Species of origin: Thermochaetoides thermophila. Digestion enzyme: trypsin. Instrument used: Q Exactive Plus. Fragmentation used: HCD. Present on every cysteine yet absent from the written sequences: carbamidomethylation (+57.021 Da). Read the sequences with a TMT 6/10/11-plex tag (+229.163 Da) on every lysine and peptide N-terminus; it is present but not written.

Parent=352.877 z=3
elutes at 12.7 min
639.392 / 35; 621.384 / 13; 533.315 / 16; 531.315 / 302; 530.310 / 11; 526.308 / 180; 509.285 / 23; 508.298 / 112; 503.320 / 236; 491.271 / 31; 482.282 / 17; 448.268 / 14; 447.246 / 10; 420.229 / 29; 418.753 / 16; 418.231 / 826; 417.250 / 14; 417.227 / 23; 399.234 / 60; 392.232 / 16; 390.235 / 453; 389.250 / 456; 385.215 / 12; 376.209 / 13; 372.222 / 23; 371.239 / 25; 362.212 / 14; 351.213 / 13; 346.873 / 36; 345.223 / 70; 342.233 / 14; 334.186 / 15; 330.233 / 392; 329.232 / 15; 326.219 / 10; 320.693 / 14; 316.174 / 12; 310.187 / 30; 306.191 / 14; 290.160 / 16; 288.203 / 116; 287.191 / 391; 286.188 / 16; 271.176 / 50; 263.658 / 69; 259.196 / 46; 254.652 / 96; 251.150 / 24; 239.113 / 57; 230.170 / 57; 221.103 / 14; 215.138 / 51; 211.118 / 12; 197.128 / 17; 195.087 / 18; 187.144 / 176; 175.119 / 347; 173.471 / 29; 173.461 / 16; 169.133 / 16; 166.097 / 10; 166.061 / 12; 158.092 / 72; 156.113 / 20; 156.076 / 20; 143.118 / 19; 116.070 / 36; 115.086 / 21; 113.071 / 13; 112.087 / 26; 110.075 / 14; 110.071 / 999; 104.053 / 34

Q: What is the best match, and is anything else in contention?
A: GMLHTLR
Probability correct: 99%

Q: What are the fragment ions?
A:
| m/z | ion |
|---|---|
| 175.119 | y_1 |
| 288.203 | y_2 |
| 389.250 | y_3 |
| 526.308 | y_4 |
| 263.658 | y_4(2+) |
| 639.392 | y_5 |
| 287.191 | b_1 |
| 418.231 | b_2 |
| 531.315 | b_3 |
| 385.215 | b_5(2+) |
| 158.092 | y_1-NH3 |
| 271.176 | y_2-NH3 |
| 371.239 | y_3-H2O |
| 372.222 | y_3-NH3 |
| 508.298 | y_4-H2O |
| 509.285 | y_4-NH3 |
| 254.652 | y_4-H2O(2+) |
| 621.384 | y_5-H2O |
| 376.209 | b_5-H2O(2+) |
| 259.196 | a_1 |
| 390.235 | a_2 |
| 503.320 | a_3 |
| 346.873 | p-H2O(3+) |
| 187.144 | internal TL-CO |
| 197.128 | internal TL-H2O |
| 211.118 | internal HT-CO |
| 215.138 | internal TL |
| 221.103 | internal HT-H2O |
| 239.113 | internal HT |
| 251.150 | internal LH |
| 104.053 | immonium M |
| 110.071 | immonium H |
| 112.087 | immonium R-NH3 |
| 230.170 | cleaved tag |

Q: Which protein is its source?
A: RING-type E3 ubiquitin transferase (CTHT_0065750, G0SGB7, Chaetomium thermophilum), residues 858 to 864.